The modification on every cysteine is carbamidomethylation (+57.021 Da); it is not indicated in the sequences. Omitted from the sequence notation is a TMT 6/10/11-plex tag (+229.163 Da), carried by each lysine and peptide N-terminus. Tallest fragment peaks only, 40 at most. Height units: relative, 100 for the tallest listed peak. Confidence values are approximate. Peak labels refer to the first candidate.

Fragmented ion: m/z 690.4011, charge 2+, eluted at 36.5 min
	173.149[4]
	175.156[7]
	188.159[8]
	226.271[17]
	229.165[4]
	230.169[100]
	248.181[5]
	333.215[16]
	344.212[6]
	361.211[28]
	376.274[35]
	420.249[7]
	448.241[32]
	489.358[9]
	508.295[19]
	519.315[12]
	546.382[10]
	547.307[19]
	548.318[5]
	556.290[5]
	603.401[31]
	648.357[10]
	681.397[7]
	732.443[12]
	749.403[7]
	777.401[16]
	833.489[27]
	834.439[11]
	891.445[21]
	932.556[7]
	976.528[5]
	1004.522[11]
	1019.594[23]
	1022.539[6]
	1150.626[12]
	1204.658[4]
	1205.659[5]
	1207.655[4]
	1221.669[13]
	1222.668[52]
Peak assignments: 230.169 [whole tag], 376.274 [y1], 448.241 [b2], 603.401 [y4], 361.211 [b1], 833.489 [y6], 1019.594 [y8], 891.445 [b7], 547.307 [b3], 333.215 [a1], 777.401 [b5], 732.443 [y5], 519.315 [a3], 1004.522 [b8], 648.357 [b4], 546.382 [y3], 489.358 [y2], 932.556 [y7], 749.403 [a5], 681.397 [precursor-H2O 2+], 420.249 [a2], 976.528 [a8]
Candidate: MSVTEGGIK
Est. probability: 99%
Other contenders: none in contention
Chemical formula: C54[13C]8H108N12[15N]2O18S
Theoretical neutral mass: 1378.7896 Da
Error: -1.4 ppm
Bonds covered: 8 of 8
Protein match: DNA-directed RNA polymerase II subunit RPB1 (POLR2A, P24928)
Protein positions: 34-42
Taxon: Homo sapiens
Measured neutral mass: 1378.788 Da

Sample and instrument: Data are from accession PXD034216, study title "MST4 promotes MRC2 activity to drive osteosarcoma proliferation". The sample under study is from Homo sapiens. Conditions of this sample: strain: SaOS-2; material: osteosarcoma cells; tmt mix: MST4 overexpression and empty vector control, three replicates each. Enzymatic digestion was performed using trypsin. Run on Orbitrap Fusion, fragmented with HCD.